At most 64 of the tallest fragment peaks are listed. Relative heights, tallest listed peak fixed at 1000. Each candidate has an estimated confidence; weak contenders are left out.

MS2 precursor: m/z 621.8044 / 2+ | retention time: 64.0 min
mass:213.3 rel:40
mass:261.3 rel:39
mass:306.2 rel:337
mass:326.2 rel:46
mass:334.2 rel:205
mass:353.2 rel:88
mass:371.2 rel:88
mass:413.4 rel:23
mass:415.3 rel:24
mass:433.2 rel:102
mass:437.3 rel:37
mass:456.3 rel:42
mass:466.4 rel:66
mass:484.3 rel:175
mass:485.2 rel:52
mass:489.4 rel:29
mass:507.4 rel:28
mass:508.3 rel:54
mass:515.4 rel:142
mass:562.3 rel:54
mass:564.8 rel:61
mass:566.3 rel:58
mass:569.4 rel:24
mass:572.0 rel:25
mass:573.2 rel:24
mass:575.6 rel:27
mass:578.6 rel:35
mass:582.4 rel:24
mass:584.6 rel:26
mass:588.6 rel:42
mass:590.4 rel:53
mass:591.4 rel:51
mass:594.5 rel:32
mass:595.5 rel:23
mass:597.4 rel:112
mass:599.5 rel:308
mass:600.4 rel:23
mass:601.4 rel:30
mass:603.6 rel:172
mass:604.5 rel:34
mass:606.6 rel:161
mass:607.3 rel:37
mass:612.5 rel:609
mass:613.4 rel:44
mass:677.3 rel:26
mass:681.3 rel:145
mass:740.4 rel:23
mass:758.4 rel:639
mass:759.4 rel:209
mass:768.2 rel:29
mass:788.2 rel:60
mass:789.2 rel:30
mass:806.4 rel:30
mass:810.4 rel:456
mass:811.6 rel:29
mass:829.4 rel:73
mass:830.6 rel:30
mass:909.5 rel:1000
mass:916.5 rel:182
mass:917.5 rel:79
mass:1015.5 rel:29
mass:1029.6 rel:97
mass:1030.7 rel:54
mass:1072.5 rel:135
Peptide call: (+57.02)-IYVEDEYVR
Conf.: weak, 60%
Precursor neutral mass: 1241.594 Da
Assignments: a2 306.2, b2 334.2, b3-H2O 415.3, b3 433.2, y3 437.3, b4 562.3, y4 566.3, precursor-H2O^2 612.5, b5 677.3, y5 681.3, b6 806.4, y6 810.4, y6+i 811.6, y7 909.5, y8 1072.5

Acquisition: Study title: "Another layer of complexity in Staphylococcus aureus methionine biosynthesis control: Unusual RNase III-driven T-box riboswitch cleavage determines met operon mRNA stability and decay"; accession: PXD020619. Material from Staphylococcus aureus subsp. aureus str. Newman was analysed. Experimental condition: strain: Newman; material: cells; medium: chemically defined medium without methionine; treatment: methionine addition after methionine deprivation; dose: 10 mM methionine; time: 60 min after methionine addition; method: Orbitrap Elite, label-free. Protein digestion was performed with trypsin. Peptides were fragmented with CID. Fragment masses are of low resolution, good to about 0.5 m/z.